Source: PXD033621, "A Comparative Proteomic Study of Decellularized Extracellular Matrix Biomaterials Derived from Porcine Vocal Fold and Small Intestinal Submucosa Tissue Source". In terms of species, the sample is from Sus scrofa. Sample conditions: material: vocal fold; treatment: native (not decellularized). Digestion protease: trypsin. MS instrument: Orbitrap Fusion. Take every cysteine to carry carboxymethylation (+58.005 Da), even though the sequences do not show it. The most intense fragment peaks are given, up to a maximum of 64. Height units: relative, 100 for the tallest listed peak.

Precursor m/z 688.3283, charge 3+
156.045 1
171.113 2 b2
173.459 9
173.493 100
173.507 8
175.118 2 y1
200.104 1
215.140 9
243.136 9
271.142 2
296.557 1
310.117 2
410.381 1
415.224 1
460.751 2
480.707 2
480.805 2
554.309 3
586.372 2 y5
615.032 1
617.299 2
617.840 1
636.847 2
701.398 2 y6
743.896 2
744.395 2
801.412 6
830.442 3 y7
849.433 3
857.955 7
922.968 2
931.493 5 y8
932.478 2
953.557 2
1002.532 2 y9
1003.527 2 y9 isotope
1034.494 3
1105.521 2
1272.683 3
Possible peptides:
- AVEGCVSASQAATEDGQLLR, 90%
Chemical formula: C83H139N25O34S
Precursor error: -0.3 ppm
Observed mass: 2061.963 Da
Residues whose order the peaks leave open: A1-V2, E3-A11, G16-L19